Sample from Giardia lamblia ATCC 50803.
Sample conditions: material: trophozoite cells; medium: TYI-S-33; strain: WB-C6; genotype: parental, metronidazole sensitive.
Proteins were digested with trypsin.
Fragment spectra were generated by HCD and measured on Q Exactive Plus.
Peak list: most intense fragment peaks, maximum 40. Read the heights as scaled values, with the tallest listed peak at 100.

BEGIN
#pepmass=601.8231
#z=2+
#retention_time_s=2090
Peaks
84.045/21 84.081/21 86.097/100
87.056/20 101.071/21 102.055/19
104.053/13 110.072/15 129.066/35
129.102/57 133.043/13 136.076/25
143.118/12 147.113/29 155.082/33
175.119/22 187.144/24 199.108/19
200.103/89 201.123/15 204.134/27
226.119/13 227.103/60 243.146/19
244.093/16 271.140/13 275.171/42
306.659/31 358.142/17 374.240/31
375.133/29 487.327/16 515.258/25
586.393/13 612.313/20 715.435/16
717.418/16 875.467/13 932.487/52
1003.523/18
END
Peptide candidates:
1. VSNNAEITNLK - 90%
Formula: C50H87N15O19; Monoisotopic mass: 1201.6303 Da; Mass error: +1.1 ppm; Protein: DNA topoisomerase 2 (GL50803_0016975, E2RU90); Order not shown by the fragments: V1-A5, E6-T8, N9-L10
Peak labels: 147.113 y(1); 374.240 y(3); 717.418 y(6); 129.102 y(1)-H2O; 84.045 immonium E-H2O; 84.081 immonium K-NH3; 86.097 immonium L/I; 87.056 immonium N; 102.055 immonium E